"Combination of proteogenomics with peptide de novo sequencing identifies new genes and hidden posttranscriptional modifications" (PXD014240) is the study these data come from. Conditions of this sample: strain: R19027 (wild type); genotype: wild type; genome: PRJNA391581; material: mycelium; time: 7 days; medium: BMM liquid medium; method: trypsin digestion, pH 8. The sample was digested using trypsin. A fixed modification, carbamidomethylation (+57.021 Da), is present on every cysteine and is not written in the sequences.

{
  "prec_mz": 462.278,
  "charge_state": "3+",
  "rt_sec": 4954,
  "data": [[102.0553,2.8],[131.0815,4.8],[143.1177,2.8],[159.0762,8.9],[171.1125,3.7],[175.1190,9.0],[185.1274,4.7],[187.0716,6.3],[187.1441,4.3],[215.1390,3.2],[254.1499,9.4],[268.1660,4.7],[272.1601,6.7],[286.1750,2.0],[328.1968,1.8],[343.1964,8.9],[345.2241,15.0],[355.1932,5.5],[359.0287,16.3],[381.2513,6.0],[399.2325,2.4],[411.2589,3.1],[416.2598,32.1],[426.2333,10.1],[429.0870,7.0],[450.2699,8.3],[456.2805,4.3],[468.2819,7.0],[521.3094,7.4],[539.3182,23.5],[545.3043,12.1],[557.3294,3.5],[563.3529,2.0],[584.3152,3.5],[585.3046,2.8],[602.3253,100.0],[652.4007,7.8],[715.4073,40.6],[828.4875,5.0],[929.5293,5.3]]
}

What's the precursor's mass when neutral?
That works out to 1383.812 Da: (m/z − 1.00728) × 3.

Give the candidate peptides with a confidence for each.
{"ASLALTILGEAGLR": 0.99}

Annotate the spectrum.
175.12: y_1, 345.22: y_3, 416.26: y_4, 545.30: y_5, 602.33: y_6, 715.41: y_7, 828.49: y_8, 159.08: b_2, 272.16: b_3, 343.20: b_4, 456.28: b_5, 557.33: b_6, 328.20: y_3-NH3, 399.23: y_4-NH3, 584.32: y_6-H2O, 585.30: y_6-NH3, 254.15: b_3-H2O, 539.32: b_6-H2O, 652.40: b_7-H2O, 131.08: a_2, 143.12: internal LG-CO, 171.11: internal LG, 185.13: internal LA, 187.07: internal GE, 187.14: internal LT-CO, 215.14: internal LT, 268.17: internal ALT-H2O, 286.18: internal ALT, 102.06: immonium E